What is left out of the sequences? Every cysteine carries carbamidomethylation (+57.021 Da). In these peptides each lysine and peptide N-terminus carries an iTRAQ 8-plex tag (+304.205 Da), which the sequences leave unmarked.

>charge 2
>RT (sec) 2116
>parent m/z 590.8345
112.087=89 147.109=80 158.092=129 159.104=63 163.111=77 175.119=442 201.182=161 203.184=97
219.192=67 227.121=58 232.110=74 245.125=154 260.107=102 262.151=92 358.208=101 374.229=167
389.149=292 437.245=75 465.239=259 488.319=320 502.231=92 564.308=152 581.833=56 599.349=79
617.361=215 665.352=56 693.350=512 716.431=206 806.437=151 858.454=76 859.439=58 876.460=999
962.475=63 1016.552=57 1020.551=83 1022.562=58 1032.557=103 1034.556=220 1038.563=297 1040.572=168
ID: CVEILSR
Probability: 99%
Modifications: only the fixed ones; Formula: C43[13C]7H89N14[15N]O15S; Error: -3.7 ppm; Intensity explained: 47%; Bonds covered: 6 of 6; Observed mass: 1179.654 Da
Explained peaks:
112.087  imm R-NH3
158.092  y1-NH3+
175.119  y1+
245.125  y2-NH3+
262.151  y2+
358.208  y3-NH3+
437.245  a1+
465.239  b1+
488.319  y4+
564.308  b2+
581.833  p-H2O++
599.349  y5-H2O+
617.361  y5+
665.352  a3+
693.350  b3+
716.431  y6+
806.437  b4+

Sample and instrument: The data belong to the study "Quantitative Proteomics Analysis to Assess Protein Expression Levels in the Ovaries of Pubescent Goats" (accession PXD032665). The biological material was derived from Capra hircus. Experimental condition: strain: Anhui white goat; material: ovary; itraq mix: prepubertal and pubertal ovaries. The peptides come from proteins digested with trypsin. Measurements were performed with Q Exactive HF as the instrument.